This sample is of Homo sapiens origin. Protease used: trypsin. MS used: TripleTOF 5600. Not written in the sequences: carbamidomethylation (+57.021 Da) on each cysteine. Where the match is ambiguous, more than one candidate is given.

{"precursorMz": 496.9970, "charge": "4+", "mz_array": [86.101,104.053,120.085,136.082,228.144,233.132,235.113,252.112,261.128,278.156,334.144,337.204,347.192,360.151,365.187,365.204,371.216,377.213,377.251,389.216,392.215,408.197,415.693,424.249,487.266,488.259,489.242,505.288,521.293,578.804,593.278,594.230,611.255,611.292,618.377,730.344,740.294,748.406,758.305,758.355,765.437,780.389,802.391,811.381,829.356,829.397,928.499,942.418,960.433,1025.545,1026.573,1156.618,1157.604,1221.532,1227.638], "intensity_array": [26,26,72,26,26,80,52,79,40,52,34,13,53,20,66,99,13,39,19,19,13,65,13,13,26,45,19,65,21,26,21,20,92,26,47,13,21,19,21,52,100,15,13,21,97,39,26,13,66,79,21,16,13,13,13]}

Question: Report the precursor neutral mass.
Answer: Mass (neutral) 1983.959 Da, computed as (m/z − 1.00728) × 4.

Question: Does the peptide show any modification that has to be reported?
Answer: No modifications to list.

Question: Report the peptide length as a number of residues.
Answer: 16 amino acid residues.

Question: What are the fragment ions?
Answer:
m/z 278.156: y2
m/z 505.288: y4
m/z 618.377: y5
m/z 765.437: y6
m/z 928.499: y7
m/z 1025.545: y8
m/z 1156.618: y9
m/z 578.804: y9(2+)
m/z 1227.638: y10
m/z 252.112: b2
m/z 365.187: b3
m/z 611.255: b5
m/z 829.356: b7
m/z 261.128: y2-17
m/z 488.259: y4-17
m/z 748.406: y6-17
m/z 802.391: y13-17(2+)
m/z 594.230: b5-17
m/z 942.418: b8-18
m/z 337.204: a3
m/z 334.144: int DFA
m/z 408.197: int PYF
m/z 104.053: immonium M

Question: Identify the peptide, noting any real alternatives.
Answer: HNIMDFAMPYFIQVMK - 99%

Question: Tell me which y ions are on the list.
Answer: y2, y4, y5, y6, y7, y8, y9 and y10.

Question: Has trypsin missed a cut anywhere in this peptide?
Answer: No site was missed.

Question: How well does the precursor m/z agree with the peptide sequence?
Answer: The computed m/z is 496.9925; the error is therefore +9.0 ppm.